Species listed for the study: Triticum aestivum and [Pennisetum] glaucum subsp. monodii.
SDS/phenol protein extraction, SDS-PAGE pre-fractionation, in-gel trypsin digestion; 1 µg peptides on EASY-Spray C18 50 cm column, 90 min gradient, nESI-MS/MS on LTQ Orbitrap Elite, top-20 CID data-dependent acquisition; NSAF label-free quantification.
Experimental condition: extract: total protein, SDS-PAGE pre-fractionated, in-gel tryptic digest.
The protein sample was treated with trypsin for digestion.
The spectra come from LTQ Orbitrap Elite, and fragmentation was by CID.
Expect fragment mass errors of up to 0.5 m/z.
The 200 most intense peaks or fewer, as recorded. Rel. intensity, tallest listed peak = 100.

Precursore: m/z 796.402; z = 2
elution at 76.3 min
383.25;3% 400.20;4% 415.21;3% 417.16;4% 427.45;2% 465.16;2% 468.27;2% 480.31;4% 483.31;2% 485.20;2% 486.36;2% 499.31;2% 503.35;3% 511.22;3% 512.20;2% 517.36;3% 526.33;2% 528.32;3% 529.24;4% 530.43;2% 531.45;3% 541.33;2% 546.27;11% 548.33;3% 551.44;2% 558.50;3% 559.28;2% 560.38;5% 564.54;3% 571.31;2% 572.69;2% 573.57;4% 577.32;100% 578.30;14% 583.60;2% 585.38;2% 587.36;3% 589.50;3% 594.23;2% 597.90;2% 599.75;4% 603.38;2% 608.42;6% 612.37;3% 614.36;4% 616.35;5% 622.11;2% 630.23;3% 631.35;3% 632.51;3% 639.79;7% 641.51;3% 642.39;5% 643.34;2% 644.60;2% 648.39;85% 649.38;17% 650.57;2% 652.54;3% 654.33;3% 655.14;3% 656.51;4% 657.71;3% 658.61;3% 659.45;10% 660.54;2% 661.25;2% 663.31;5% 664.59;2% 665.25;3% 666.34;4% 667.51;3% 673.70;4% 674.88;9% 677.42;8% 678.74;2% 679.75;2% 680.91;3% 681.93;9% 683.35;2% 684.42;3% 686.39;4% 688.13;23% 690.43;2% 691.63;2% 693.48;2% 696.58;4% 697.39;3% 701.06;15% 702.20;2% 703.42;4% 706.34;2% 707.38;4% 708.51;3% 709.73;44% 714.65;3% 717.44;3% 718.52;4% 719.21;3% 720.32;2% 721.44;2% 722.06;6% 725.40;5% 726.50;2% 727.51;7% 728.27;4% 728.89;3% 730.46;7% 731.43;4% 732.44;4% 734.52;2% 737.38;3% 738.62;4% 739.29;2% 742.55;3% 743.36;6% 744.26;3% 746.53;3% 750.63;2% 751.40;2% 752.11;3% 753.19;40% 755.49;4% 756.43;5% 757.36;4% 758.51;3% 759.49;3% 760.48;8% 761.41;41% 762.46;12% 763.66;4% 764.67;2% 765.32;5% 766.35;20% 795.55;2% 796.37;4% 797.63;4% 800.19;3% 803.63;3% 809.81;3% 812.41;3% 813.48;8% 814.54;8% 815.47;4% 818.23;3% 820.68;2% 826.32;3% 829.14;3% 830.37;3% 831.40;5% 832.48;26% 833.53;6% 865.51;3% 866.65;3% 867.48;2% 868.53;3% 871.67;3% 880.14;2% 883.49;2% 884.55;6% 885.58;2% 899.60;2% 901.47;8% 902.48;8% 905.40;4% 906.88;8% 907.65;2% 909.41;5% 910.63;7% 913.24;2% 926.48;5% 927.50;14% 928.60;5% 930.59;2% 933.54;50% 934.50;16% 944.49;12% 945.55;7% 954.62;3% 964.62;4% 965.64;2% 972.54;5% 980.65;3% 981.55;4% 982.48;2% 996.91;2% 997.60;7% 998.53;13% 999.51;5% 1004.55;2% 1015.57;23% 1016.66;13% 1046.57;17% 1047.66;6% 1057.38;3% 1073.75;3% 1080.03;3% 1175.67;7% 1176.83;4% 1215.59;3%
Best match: MNK(carb)EITALAPSSMR - highly likely, 85%
PTMs: carbamylation on K3; Molecular formula: C65H114N20O22S2; Backbone bonds with an ion: 9 of 13; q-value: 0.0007; Order not shown by the fragments: M1-K3, S11-M13
Matched peaks: [(400.20, "b3-NH3"), (480.31, "y4"), (529.24, "b4-NH3"), (546.27, "b4"), (577.32, "y5"), (578.30, "y5 isotope"), (648.39, "y6"), (649.38, "y6 isotope"), (659.45, "b5"), (660.54, "b5 isotope"), (709.73, "b13++"), (760.48, "b6"), (761.41, "y7"), (762.46, "y7 isotope"), (813.48, "b7-H2O"), (814.54, "y8-H2O or b7-NH3"), (831.40, "b7"), (832.48, "y8"), (833.53, "y8 isotope"), (926.48, "b8-H2O"), (927.50, "b8-NH3"), (928.60, "b8-NH3 isotope"), (933.54, "y9"), (934.50, "y9 isotope"), (944.49, "b8"), (945.55, "b8 isotope"), (998.53, "b9-NH3"), (999.51, "b9-NH3 isotope"), (1015.57, "b9"), (1016.66, "b9 isotope"), (1046.57, "y10"), (1047.66, "y10 isotope"), (1175.67, "y11"), (1176.83, "y11 isotope")]